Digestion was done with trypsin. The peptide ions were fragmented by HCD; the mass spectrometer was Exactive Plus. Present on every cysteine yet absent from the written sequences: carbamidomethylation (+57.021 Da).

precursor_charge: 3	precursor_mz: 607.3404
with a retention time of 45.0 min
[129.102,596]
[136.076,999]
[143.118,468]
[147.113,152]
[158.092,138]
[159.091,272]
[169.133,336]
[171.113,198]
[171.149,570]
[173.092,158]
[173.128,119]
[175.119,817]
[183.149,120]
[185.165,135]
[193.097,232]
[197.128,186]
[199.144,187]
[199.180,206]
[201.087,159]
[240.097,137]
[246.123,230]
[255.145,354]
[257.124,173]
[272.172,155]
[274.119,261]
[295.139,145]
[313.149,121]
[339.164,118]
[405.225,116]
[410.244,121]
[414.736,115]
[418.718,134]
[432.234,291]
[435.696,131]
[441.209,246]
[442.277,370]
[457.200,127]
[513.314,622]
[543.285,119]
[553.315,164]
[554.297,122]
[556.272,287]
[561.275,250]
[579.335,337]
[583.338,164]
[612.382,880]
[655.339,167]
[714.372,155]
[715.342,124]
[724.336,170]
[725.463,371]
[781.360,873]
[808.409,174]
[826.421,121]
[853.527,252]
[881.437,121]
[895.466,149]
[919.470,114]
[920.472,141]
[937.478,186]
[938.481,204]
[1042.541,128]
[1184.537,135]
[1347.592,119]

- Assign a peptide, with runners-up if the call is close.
    AEQQVVPSQQLVAPVAR [secure, 99%]

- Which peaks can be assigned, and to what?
  612.382 is y6 | 175.119 is y1 | 513.314 is y5 | 725.463 is y7 | 442.277 is y4 | 556.272 is b5 | 853.527 is y8 | 441.209 is int(PSQQ) | 655.339 is b6 | 583.338 is y11^2 | 201.087 is b2 | 173.092 is a2 | 295.139 is int(PSQ-H2O) | 158.092 is y1-NH3 | 457.200 is b4 | 554.297 is int(PSQQL) | 313.149 is int(PSQ)

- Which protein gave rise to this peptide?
  Heterodisulfide reductase, C subunit (Moth_1196, Q2RJ79), residues 2 to 18.

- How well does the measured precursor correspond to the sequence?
  Calculated m/z 607.3390 implies an error of +2.3 ppm.

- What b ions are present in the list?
  b2, b4, b5 and b6.